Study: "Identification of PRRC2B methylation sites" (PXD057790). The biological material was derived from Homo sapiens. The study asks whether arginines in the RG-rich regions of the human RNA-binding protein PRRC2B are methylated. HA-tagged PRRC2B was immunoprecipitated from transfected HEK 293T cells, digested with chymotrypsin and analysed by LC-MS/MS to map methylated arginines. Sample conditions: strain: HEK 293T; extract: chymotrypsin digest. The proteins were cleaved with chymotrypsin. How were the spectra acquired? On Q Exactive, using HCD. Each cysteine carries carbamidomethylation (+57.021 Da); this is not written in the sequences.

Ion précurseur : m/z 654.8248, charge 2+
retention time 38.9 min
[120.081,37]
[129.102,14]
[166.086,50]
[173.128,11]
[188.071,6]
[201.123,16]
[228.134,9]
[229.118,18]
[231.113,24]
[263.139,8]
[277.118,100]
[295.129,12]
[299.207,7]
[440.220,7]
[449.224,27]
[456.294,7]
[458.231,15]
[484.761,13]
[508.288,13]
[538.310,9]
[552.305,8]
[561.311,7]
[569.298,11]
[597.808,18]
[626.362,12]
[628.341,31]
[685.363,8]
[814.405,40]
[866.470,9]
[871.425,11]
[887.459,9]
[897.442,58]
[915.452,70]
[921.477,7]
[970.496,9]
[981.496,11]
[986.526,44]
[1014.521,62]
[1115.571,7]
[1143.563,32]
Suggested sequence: LRSVGDGETVEF, probability 99%
Modified residues: none; Monoisotopic mass: 1307.6357 Da; Share of listed intensity explained: 76%; Bond coverage: 7 of 11; Precursor neutral mass: 1307.635 Da
Assignments:
166.09 y1
295.13 y2
456.29 b4
628.34 b6
685.36 b7
814.41 b8
915.45 b9
458.23 b9^2
1014.52 b10
1143.56 b11
277.12 y2-H2O
897.44 b9-H2O
449.22 b9-H2O^2
887.46 a9
986.53 a10
1115.57 a11
173.13 internal TV-CO
201.12 internal TV
229.12 internal VE
120.08 Imm-F